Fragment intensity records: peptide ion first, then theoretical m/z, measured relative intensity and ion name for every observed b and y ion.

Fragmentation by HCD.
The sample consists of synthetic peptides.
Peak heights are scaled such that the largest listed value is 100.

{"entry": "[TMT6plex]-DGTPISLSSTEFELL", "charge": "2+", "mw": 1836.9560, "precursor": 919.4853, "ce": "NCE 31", "mz": [132.102, 245.186, 345.197, 402.219, 503.266, 650.340, 713.403, 800.435, 913.519, 1000.551, 1087.583, 1188.631, 1317.674, 1464.742, 1593.785], "intensity": [12, 35, 10, 7, 71, 38, 100, 68, 80, 52, 24, 18, 47, 6, 12], "ann": ["y1", "y2", "b1", "b2", "b3", "y5", "b5", "b6", "b7", "b8", "b9", "b10", "b11", "b12", "b13"]}

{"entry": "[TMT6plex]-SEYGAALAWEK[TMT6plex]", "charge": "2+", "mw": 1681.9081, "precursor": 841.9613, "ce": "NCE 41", "mz": [317.202, 376.276, 446.245, 505.318, 609.308, 666.330, 691.398, 737.367, 762.435, 808.404, 875.519, 921.488, 946.556, 992.525, 1017.593, 1074.615, 1178.604, 1237.678, 1307.647], "intensity": [35, 73, 66, 32, 28, 54, 39, 82, 30, 100, 14, 58, 10, 31, 4, 9, 4, 3, 4], "ann": ["b1", "y1", "b2", "y2", "b3", "b4", "y3", "b5", "y4", "b6", "y5", "b7", "y6", "b8", "y7", "y8", "b9", "y9", "b10"]}

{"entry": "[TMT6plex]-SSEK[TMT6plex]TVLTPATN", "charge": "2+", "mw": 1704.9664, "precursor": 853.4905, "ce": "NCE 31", "mz": [133.061, 234.108, 305.146, 317.202, 402.198, 503.246, 533.277, 545.829, 602.371, 652.895, 701.421, 736.940, 787.464, 890.535, 991.582, 1090.651, 1203.735, 1304.783], "intensity": [2, 13, 2, 3, 37, 11, 3, 27, 51, 100, 5, 38, 35, 5, 5, 11, 18, 26], "ann": ["y1", "y2", "y3", "b1", "y4", "y5", "b3", "b6^2", "b7^2", "b8^2", "b9^2", "b10^2", "b11^2", "b4", "b5", "b6", "b7", "b8"]}

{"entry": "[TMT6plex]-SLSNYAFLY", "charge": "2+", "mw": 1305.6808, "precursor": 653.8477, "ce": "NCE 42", "mz": [182.081, 295.165, 317.202, 430.286, 517.318, 631.361, 794.425, 865.462, 1012.530], "intensity": [7, 3, 7, 11, 13, 100, 64, 42, 4], "ann": ["y1", "y2", "b1", "b2", "b3", "b4", "b5", "b6", "b7"]}

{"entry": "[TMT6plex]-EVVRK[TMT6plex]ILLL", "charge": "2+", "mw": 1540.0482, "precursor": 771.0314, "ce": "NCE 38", "mz": [245.186, 359.213, 458.281, 492.860, 535.858, 557.350, 591.929, 592.400, 648.942, 705.484, 713.451, 828.612, 984.713, 1083.781, 1182.850], "intensity": [5, 22, 13, 3, 16, 15, 34, 50, 100, 71, 10, 9, 3, 4, 8], "ann": ["y2", "b1", "b2", "y6^2", "b5^2", "b3", "y8^2", "b6^2", "b7^2", "b8^2", "b4", "y5", "y6", "y7", "y8"]}